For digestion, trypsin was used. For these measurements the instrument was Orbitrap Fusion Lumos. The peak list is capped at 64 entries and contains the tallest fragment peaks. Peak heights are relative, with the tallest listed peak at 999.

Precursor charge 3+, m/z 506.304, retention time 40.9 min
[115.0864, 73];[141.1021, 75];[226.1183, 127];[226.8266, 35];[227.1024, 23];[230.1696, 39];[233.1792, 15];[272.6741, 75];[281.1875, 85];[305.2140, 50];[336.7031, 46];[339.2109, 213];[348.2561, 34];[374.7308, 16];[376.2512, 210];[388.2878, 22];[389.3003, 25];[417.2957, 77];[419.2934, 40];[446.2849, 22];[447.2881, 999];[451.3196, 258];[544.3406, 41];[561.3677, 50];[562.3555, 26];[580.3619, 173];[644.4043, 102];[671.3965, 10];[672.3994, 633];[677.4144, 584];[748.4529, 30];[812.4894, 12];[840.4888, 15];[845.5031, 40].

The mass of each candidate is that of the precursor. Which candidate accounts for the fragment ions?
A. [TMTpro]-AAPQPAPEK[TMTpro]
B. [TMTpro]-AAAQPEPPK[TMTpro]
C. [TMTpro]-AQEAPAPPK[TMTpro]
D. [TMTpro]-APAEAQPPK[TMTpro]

A. A count of matched b and y ions gives 12 for A, 3 for B, 2 for C and 3 for D.

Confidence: 99%
Peaks accounted for: 451.32 [y1] | 580.36 [y2] | 677.41 [y3] | 339.21 [y3++] | 748.45 [y4] | 374.73 [y4++] | 845.50 [y5] | 376.25 [b1] | 447.29 [b2] | 544.34 [b3] | 672.40 [b4] | 840.49 [b6] | 562.36 [y2-H2O] | 348.26 [a1] | 419.29 [a2] | 644.40 [a4] | 812.49 [a6] | 226.12 [int PQ] | 227.10 [int PE] | 305.21 [tag ion]